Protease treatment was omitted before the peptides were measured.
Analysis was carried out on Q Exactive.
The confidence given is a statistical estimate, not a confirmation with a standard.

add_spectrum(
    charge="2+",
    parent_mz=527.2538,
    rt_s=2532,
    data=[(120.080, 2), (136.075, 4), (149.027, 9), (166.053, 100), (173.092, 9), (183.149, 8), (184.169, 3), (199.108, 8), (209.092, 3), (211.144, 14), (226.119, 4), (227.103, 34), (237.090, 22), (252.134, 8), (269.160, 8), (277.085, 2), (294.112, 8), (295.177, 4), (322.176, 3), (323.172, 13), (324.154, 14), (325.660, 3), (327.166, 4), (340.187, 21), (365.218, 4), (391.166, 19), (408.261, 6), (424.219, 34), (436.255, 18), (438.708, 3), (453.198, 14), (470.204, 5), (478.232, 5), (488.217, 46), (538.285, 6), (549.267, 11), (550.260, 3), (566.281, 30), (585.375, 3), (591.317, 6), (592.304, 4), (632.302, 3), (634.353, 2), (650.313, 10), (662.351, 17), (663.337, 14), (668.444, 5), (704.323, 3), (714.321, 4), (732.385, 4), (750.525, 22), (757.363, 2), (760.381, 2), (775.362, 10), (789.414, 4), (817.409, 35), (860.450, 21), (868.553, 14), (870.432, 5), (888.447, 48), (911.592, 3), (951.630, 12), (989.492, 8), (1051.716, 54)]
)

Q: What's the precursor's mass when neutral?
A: Take the m/z, subtract 1.00728, multiply what remains by 2, and you get 1052.493 Da.

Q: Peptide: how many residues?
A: A total of 10 residues.

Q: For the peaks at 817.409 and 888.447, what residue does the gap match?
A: A residue mass of 71.037, that of alanine (A), matches the observed gap of 71.038.

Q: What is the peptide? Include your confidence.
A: LPEPEPPGAM[Oxidation], 0.99

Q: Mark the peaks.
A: 166.05 (y1), 173.09 (y2-CH4SO), 183.15 (a2), 199.11 (internal-PE-CO), 209.09 (internal-PE-H2O), 211.14 (b2), 226.12 (internal-PGA), 227.10 (internal-PE), 237.09 (y2), 252.13 (internal-PPG), 294.11 (y3), 322.18 (b3-H2O), 323.17 (internal-PPGA), 324.15 (internal-PEP), 327.17 (y4-CH4SO), 340.19 (b3), 391.17 (y4), 424.22 (y5-CH4SO), 453.20 (internal-PEPE), 478.23 (internal-PEPPG), 488.22 (y5), 538.29 (a5), 549.27 (internal-PEPPGA), 566.28 (b5), 650.31 (y7-CH4SO), 663.34 (b6), 760.38 (b7), 789.41 (a8), 817.41 (b8), 860.45 (a9), 870.43 (b9-H2O), 888.45 (b9)

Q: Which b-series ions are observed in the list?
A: b2, b3, b5, b6, b7, b8 and b9.